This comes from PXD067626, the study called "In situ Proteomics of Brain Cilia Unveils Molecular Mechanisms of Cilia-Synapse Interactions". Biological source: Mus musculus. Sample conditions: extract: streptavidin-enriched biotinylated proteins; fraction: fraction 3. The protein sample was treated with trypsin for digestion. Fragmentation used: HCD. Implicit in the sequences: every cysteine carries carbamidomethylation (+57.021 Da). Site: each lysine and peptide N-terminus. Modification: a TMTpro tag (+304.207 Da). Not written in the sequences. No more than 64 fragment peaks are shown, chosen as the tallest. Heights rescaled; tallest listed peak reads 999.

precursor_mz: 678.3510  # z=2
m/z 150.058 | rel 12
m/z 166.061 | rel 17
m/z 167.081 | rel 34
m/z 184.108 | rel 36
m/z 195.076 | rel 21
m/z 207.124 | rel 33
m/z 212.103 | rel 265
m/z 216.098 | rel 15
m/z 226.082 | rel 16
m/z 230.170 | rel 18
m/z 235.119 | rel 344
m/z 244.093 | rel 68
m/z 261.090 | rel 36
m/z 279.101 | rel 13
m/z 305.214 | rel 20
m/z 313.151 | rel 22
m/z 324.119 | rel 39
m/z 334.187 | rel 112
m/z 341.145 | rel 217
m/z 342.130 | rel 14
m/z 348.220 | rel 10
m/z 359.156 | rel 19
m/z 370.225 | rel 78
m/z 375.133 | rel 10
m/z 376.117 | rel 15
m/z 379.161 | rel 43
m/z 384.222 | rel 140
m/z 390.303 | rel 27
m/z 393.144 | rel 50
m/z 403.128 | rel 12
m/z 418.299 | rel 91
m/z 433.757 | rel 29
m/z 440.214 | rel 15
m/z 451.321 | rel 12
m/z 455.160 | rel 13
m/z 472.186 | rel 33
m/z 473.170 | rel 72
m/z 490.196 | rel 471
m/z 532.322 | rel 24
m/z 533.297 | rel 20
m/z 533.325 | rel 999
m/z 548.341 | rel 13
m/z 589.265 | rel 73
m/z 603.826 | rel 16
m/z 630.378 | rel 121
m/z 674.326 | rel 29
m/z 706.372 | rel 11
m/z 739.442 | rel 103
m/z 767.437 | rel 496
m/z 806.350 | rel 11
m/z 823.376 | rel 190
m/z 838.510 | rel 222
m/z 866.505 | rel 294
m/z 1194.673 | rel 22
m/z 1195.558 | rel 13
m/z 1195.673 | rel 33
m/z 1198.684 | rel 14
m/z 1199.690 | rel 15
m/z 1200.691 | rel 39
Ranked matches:
* IDPHVPNEM [almost certain, 99%]
Matched intensity: 89%
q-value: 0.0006
Protein: Glutathione S-transferase LANCL1 (Lancl1, O89112)
Location: 143-151
Neutral mass: 1354.687 Da
Explained peaks:
ion	m/z
y1	150.06
internal PN-28	184.11
internal PH-28	207.12
internal PN	212.10
internal NE-28	216.10
internal NE-18	226.08
internal PH	235.12
internal NE	244.09
y2-18	261.09
y2	279.10
intact tag	305.21
internal PHV	334.19
internal PNE	341.15
y3-18	375.13
y3-17	376.12
b4^2	384.22
a1	390.30
y3	393.14
b1	418.30
b5^2	433.76
internal VPNE	440.21
y4-18	472.19
y4-17	473.17
y4	490.20
b2	533.33
y5	589.27
b8^2	603.83
b3	630.38
internal PHVPNE	674.33
a4	739.44
b4	767.44
y7-17	806.35
y7	823.38
a5	838.51
b5	866.51